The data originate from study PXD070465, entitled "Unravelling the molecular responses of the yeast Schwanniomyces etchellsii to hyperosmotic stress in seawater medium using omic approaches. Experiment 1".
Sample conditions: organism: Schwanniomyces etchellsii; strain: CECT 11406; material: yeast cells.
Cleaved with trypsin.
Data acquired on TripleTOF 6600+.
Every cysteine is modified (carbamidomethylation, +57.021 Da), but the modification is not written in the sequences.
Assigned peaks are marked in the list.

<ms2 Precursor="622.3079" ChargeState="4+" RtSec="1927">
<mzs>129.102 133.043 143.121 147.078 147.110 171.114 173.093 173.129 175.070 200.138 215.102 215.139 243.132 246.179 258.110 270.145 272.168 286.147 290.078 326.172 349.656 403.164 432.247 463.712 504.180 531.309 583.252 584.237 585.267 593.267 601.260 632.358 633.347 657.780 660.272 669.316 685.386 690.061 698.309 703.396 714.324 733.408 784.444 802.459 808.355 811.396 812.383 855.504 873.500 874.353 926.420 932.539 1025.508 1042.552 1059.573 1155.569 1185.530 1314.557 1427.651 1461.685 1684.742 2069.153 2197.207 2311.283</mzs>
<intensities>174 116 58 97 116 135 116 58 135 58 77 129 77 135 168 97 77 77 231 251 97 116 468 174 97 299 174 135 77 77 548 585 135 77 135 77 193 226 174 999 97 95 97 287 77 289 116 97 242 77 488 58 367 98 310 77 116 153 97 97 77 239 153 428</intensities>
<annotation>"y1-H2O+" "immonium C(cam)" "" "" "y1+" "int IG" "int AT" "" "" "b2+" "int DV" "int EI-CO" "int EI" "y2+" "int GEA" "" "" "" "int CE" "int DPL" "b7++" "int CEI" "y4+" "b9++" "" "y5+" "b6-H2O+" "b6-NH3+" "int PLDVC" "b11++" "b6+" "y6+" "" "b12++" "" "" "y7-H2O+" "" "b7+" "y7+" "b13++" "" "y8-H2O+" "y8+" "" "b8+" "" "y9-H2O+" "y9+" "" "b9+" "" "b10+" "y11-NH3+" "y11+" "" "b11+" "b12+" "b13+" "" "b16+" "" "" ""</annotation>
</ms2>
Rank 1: AKGDNDPLDVCEIGEAVATVGEVK
Chance of being right: 99%
Mods: only the fixed ones; Elemental formula: C104H172N28O40S; Calculated mass: 2485.2006 Da; Error: +0.7 ppm; Bond coverage: 17 of 23; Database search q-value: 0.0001; Measured neutral mass: 2485.202 Da